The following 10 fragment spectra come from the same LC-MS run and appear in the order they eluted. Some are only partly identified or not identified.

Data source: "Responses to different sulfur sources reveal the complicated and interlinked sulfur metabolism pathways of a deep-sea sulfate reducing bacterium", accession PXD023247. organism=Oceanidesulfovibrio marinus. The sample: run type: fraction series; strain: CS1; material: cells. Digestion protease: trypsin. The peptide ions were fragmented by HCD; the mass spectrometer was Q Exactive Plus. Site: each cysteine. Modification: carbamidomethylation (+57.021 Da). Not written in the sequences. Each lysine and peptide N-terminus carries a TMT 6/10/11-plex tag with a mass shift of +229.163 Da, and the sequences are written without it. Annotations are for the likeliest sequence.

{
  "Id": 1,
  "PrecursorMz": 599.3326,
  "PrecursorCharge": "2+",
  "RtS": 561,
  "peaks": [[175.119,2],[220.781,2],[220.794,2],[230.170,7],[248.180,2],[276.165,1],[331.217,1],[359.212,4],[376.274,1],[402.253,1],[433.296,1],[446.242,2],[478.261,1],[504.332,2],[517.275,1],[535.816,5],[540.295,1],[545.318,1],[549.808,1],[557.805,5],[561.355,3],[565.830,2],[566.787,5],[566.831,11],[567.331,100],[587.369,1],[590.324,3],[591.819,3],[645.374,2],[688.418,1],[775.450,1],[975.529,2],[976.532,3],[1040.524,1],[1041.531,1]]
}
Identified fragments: prec-CH4SO²⁺ = 567.331, cleaved tag = 230.170, b1 = 359.212, prec-H2O²⁺ = 590.324, y3 = 504.332, b2 = 446.242, y2 = 433.296, y6-CH4SO = 775.450, y4-CH4SO = 587.369, a1 = 331.217, y5-CH4SO = 688.418, y1 = 376.274
Top candidate: ESTM[Oxidation]AGK
How sure: 90%
Chemical formula: C44[13C]8H90N10[15N]2O17S
Error: +2.5 ppm
Observed mass: 1196.651 Da

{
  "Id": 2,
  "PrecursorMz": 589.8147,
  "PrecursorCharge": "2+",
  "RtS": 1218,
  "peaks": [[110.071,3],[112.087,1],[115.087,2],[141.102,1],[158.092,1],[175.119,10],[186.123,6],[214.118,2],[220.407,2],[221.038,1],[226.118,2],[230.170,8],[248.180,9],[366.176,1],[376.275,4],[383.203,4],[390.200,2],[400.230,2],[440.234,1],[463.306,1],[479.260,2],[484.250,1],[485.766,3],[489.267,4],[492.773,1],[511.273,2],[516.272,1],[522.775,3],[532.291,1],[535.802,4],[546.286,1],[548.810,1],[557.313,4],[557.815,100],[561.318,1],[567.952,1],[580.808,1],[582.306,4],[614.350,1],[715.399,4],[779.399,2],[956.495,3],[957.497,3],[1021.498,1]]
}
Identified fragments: prec-CH4SO²⁺ = 557.815, y1 = 175.119, cleaved tag = 230.170, y3-NH3 = 383.203, b5-CH4SO = 715.399, y3 = 400.230, b5 = 779.399, y4-NH3 = 484.250, b4-CH4SO = 614.350, y1-NH3 = 158.092, prec-H2O²⁺ = 580.808, Imm-R-NH3 = 112.087
Top candidate: GMLM[Oxidation]TPQR
How sure: 50%
Alternatives: GM[Oxidation]LMTPQR [40%]
Same sequence; the site is what is uncertain.
Species: Oceanidesulfovibrio marinus
Observed mass: 1177.615 Da

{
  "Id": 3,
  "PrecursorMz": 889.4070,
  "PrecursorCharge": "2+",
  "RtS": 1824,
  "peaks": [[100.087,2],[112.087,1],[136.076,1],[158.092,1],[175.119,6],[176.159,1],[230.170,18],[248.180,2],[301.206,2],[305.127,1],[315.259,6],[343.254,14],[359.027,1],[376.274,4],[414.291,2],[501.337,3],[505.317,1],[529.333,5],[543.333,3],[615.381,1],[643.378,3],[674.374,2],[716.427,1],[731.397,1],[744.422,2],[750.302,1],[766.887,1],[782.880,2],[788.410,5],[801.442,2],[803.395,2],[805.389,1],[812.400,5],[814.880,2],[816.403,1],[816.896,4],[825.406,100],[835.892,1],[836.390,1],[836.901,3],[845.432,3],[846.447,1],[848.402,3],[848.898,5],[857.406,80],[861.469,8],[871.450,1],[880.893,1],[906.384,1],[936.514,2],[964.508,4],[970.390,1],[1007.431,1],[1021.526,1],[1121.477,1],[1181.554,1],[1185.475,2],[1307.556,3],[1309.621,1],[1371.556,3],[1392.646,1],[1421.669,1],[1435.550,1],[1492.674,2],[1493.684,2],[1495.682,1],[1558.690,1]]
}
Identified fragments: prec-CH4SO²⁺ = 857.406, cleaved tag = 230.170, b1 = 343.254, a1 = 315.259, y1 = 175.119, b2 = 529.333, b6 = 964.508, b3 = 643.378, y11-CH4SO = 1371.556, a2 = 501.337, a6 = 936.514, b4 = 744.422, b5 = 801.442, y10-CH4SO = 1185.475, y11 = 1435.550, prec-NH3²⁺ = 880.893, b10-CH4SO = 1392.646, Imm-Y = 136.076, b9 = 1309.621, Imm-R-NH3 = 112.087, b7 = 1021.526, y2-NH3 = 305.127, b8 = 1181.554, y6-CH4SO = 750.302, a4 = 716.427, y8-CH4SO = 970.390, y1-NH3 = 158.092, a3 = 615.381
Top candidate: LWNTGYGCQM[Oxidation]M[Oxidation]R
How sure: 99%
Chemical formula: C72[13C]4H117N20[15N]O22S3
Error: +2.6 ppm
Observed mass: 1776.799 Da

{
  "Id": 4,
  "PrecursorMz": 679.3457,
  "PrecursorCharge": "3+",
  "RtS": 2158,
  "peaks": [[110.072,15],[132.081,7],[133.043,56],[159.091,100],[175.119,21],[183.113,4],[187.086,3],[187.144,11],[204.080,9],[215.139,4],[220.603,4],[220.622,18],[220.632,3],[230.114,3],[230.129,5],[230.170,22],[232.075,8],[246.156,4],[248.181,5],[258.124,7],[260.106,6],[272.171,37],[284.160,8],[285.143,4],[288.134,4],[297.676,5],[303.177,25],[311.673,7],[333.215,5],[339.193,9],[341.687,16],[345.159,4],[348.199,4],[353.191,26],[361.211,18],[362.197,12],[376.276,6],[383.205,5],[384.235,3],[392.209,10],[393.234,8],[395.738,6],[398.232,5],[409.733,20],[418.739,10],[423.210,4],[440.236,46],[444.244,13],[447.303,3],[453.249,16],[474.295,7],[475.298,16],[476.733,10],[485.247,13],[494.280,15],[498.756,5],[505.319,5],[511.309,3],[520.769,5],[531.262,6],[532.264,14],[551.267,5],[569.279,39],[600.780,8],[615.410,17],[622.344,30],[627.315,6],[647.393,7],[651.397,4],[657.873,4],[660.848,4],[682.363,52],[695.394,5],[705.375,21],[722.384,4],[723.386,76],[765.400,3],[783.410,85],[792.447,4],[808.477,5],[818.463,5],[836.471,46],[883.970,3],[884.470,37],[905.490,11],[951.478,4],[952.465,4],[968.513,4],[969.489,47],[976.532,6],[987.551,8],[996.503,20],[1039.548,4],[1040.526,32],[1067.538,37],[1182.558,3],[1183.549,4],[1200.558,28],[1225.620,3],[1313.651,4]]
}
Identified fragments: Imm-W = 159.091, y7 = 783.410, b4 = 723.386, Imm-C(cam) = 133.043, y6 = 682.363, y8 = 969.489, y4 = 440.236, b5 = 836.471, y5 = 569.279, b7 = 1067.538, y9 = 1040.526, b3 = 622.344, y10 = 1200.558, y3 = 303.177, cleaved tag = 230.170, y1 = 175.119, b4-H2O = 705.375, b6 = 996.503, y4²⁺ = 220.622, y6²⁺ = 341.687, b2 = 494.280, Imm-H = 110.072, y8²⁺ = 485.247, int TQTL = 444.244, int TL-CO = 187.144, y8-NH3²⁺ = 476.733, y7²⁺ = 392.209, int CA-CO = 204.080, b1 = 393.234, int CA = 232.075, y10²⁺ = 600.780, int AW = 258.124, a5 = 808.477, b5-H2O = 818.463, y9²⁺ = 520.769, y7-H2O²⁺ = 383.205, int AW-CO = 230.129, a4 = 695.394, y5-H2O = 551.267, a7 = 1039.548, int WT = 288.134, y2 = 246.156, int TL = 215.139, y4-NH3 = 423.210, a6 = 968.513, y8-NH3 = 952.465, y5²⁺ = 285.143, y11 = 1313.651, int LCA = 345.159, y8-H2O = 951.478, y7-H2O = 765.400, int TQ = 230.114
Top candidate: YTQTLCAWTLEHGAR
How sure: 99%
Chemical formula: C87[13C]4H139N24[15N]O26S
Error: +0.2 ppm
Species: Oceanidesulfovibrio marinus
Observed mass: 2035.015 Da

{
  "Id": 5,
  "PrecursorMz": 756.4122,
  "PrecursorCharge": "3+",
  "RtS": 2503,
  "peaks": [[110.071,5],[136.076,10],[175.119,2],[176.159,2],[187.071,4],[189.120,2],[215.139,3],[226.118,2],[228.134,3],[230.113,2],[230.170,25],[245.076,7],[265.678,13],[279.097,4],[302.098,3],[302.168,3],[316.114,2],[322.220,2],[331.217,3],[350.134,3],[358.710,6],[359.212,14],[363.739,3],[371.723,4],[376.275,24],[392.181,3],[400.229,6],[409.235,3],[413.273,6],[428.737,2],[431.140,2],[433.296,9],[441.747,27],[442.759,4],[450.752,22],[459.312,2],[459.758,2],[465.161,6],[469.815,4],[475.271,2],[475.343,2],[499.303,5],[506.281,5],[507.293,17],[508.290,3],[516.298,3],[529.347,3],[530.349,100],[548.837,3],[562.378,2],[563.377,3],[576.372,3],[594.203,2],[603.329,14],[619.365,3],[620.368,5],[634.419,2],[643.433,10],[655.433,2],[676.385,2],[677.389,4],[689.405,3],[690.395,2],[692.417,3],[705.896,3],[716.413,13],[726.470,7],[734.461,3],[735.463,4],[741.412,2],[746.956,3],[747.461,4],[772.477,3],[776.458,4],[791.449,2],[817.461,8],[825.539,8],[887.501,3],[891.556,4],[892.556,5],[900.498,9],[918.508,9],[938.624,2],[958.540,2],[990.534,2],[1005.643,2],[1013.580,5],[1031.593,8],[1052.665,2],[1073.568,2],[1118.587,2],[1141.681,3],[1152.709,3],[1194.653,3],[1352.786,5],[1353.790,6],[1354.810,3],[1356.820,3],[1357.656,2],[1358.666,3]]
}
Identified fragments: y3 = 530.349, cleaved tag = 230.170, y1 = 376.275, b4 = 603.329, y3²⁺ = 265.678, b5 = 716.413, Imm-Y = 136.076, y4 = 643.433, b7-H2O = 900.498, y2 = 433.296, b7 = 918.508, b8 = 1031.593, b6 = 817.461, int DE = 245.076, int YDAD = 465.161, b8-H2O = 1013.580, int YD = 279.097, int DA = 187.071, int DAD = 302.098, y6 = 887.501, y5 = 772.477, int IT = 215.139, int YDA = 350.134, b9 = 1194.653, int LYD = 392.181, b3 = 475.271, y4²⁺ = 322.220, int ADE = 316.114, int DADE = 431.140, y8 = 1073.568, y7 = 958.540
Top candidate: SSAQITTLYDADELPGK
How sure: 99%
Chemical formula: C94[13C]8H165N21[15N]2O34
Error: +2.2 ppm
Observed mass: 2266.215 Da
Another precursor seems to contribute: EFLGVTASVK/2 at m/z 754.96, with y2 = 475.343, b2 = 506.281, y3 = 562.378, b3 = 619.365, b4 = 676.385, y5 = 734.461

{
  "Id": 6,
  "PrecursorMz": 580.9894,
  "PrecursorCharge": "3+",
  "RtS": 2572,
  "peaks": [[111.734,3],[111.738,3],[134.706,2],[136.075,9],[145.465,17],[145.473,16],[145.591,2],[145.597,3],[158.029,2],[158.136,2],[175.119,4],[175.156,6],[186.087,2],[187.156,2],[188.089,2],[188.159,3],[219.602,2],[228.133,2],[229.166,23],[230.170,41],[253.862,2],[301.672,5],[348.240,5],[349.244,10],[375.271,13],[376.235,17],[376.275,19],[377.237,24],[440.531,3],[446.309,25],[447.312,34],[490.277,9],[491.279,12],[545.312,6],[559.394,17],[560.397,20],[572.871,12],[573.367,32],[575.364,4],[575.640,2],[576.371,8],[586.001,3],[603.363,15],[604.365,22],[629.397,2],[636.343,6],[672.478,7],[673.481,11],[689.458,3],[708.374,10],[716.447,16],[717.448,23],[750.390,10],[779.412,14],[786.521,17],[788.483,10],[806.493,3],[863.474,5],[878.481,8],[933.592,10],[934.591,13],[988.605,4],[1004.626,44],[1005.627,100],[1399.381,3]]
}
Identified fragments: cleaved tag = 230.170, b5 = 779.412, b4 = 708.374, y6 = 750.390, Imm-Y = 136.075, b6 = 878.481, b3 = 545.312, y5 = 636.343, y7 = 863.474, y1 = 175.119
Top candidate: VSEYAVLNANYLR
How sure: 90%
Chemical formula: C76[13C]4H126N19[15N]O23
Error: +3.1 ppm
Observed mass: 1739.946 Da

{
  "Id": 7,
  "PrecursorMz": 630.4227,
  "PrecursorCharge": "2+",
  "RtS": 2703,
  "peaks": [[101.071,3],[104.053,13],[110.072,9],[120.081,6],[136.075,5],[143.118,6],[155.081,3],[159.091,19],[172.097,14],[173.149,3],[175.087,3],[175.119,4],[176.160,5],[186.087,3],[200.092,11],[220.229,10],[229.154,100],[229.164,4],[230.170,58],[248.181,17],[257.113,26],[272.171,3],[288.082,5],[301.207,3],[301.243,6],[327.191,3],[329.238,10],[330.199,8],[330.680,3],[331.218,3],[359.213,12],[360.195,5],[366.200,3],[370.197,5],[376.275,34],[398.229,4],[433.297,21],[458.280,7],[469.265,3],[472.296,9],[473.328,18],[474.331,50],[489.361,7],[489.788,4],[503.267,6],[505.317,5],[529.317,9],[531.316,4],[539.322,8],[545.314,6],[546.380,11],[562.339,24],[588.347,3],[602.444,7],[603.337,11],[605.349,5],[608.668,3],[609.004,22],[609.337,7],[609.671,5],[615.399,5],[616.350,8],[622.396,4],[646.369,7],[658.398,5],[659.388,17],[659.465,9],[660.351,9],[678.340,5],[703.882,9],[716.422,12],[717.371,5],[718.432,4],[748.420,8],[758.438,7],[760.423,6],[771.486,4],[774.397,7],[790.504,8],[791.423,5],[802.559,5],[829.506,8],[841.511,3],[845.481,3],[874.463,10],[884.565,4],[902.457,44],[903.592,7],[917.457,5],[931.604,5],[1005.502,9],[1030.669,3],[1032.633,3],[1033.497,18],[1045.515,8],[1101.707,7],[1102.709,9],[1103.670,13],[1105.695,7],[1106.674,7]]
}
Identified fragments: cleaved tag = 230.170, y1 = 376.275, b1 = 329.238, y2 = 489.361, y3 = 602.444, b2 = 458.280, a1 = 301.243, b3 = 545.314, y5 = 802.559, y6 = 931.604, b4 = 658.398, b5 = 771.486, b6 = 884.565
Top candidate: VESILLK
How sure: 90%
Chemical formula: C53[13C]8H108N10[15N]2O15
Error: +3.4 ppm
Observed mass: 1258.831 Da
Another precursor seems to contribute: ELMLIGK/2 at m/z 631.40, with y2 = 433.297, b2 = 472.296, y3 = 546.380, b3 = 603.337, y4 = 659.465, b4 = 716.422, y5 = 790.504, b5 = 829.506, y6 = 903.592

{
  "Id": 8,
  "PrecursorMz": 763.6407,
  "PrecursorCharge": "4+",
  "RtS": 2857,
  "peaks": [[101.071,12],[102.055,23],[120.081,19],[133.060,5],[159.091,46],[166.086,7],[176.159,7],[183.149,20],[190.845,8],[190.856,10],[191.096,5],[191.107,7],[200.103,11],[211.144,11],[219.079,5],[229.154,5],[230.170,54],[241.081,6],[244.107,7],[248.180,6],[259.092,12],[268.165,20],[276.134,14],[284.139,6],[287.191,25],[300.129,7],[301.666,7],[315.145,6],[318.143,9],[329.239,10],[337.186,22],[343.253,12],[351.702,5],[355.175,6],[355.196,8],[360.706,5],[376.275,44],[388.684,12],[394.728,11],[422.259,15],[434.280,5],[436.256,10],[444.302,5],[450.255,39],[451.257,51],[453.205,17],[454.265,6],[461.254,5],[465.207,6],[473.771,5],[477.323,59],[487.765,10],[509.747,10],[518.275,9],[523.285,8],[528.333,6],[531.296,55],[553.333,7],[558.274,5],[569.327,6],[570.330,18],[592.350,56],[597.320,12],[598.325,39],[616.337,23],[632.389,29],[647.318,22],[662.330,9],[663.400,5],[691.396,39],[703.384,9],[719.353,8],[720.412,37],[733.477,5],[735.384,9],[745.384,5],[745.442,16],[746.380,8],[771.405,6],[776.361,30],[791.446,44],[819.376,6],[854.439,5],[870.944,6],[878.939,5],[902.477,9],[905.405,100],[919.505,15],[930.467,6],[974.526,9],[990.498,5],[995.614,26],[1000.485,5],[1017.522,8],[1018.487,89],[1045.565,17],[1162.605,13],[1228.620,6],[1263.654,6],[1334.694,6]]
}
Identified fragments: b7 = 905.405, b8 = 1018.487, y2 = 477.323, y3 = 592.350, cleaved tag = 230.170, Imm-W = 159.091, y5 = 791.446, y1 = 376.275, y4 = 720.412, b6 = 776.361, Imm-E = 102.055, b5 = 647.318, int PIG = 268.165, int LP-CO = 183.149, y6 = 919.505, y8 = 1162.605, Imm-Q = 101.071, int EE = 259.092, int LP = 211.144, int QA = 200.103, y4-NH3 = 703.384, y6-NH3 = 902.477, b4 = 518.275, int PIGS = 355.196, y17²⁺ = 1017.522, int PIGSVV = 553.333, int GW = 244.107, int PIGSV = 454.265, int WQ = 315.145, y9 = 1263.654, b10 = 1228.620, y10 = 1334.694, int EE-H2O = 241.081, y4²⁺ = 360.706, int M[Oxidation]A = 219.079, y4-H2O²⁺ = 351.702, b8-H2O = 1000.485, b3 = 461.254, a8 = 990.498
Top candidate: SSGGEEELPIGSVVM[Oxidation]ATGWQAQDTK
How sure: 99%
Chemical formula: C125[13C]8H213N31[15N]2O46S
Error: +2.1 ppm
Observed mass: 3050.534 Da

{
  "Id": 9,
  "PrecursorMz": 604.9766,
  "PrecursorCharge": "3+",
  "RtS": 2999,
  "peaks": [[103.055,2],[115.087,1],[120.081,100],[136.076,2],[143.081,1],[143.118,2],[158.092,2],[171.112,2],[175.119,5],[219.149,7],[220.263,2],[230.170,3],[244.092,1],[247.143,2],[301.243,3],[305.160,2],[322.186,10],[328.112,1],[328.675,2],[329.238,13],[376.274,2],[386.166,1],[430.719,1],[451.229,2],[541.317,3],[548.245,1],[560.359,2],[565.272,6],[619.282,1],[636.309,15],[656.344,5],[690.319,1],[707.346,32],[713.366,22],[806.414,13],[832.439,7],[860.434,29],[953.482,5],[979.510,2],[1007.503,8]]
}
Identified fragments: Imm-F = 120.081, y6 = 707.346, b6 = 860.434, b5 = 713.366, y5 = 636.309, b1 = 329.238, y7 = 806.414, y2 = 322.186, b7 = 1007.503, int FV-CO = 219.149, a6 = 832.439, y4 = 565.272, y1 = 175.119, y8 = 953.482, b4 = 656.344, b3 = 541.317, cleaved tag = 230.170, a1 = 301.243, int VA = 171.112, int FV = 247.143, y2-NH3 = 305.160, a7 = 979.510, y1-NH3 = 158.092, int VA-CO = 143.118, y3 = 451.229, y4-NH3 = 548.245, y6-NH3 = 690.319, int NE = 244.092, int AANE = 386.166, int AA = 143.081, int AA-CO = 115.087, y5-NH3 = 619.282, int PDD = 328.112
Top candidate: VPDDGFFVAANEFR
How sure: 99%
Chemical formula: C81[13C]4H122N19[15N]O24
Error: +1.9 ppm
Observed mass: 1811.908 Da

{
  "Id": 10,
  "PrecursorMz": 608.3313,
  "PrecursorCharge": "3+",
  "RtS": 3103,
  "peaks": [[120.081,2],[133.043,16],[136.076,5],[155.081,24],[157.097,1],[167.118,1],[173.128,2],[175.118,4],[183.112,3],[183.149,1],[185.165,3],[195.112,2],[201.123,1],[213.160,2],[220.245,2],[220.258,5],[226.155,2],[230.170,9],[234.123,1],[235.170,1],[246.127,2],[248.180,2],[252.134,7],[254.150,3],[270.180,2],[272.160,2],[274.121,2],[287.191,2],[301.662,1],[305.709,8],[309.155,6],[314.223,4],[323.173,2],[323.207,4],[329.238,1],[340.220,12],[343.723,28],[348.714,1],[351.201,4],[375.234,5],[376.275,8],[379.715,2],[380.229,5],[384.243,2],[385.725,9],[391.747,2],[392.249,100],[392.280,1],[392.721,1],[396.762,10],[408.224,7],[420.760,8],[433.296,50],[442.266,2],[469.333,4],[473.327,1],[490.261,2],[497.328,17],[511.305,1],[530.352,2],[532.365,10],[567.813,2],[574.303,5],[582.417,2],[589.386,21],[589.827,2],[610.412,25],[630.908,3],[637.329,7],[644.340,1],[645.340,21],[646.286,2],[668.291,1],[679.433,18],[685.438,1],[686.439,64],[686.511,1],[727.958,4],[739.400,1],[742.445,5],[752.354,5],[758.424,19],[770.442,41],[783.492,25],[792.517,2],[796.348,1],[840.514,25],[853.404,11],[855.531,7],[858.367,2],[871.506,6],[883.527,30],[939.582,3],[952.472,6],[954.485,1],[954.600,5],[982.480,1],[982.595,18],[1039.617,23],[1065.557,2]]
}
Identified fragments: b5 = 645.340, b6 = 758.424, y7 = 853.404, cleaved tag = 230.170, y5 = 637.329, y8 = 952.472, b7 = 871.506, y3 = 375.234, b4 = 574.303, y6 = 752.354, y1 = 175.118, y10²⁺ = 589.827, y4 = 490.261, Imm-F = 120.081, y9 = 1065.557
Top candidate: ESGAALLVTDFDSLR
How sure: 90%
Chemical formula: C77[13C]4H132N19[15N]O27
Error: +2.5 ppm
Observed mass: 1821.972 Da
Another precursor seems to contribute: GPILCLVGPPGVGK/3 at m/z 608.04, with y1 = 376.275, b2 = 384.243, y2 = 433.296, b3 = 497.328, y3 = 532.365, y4 = 589.386, b4 = 610.412, y5 = 686.439, b5 = 770.442, y6 = 783.492, y7 = 840.514, b6 = 883.527, y8 = 939.582, b7 = 982.595, b8 = 1039.617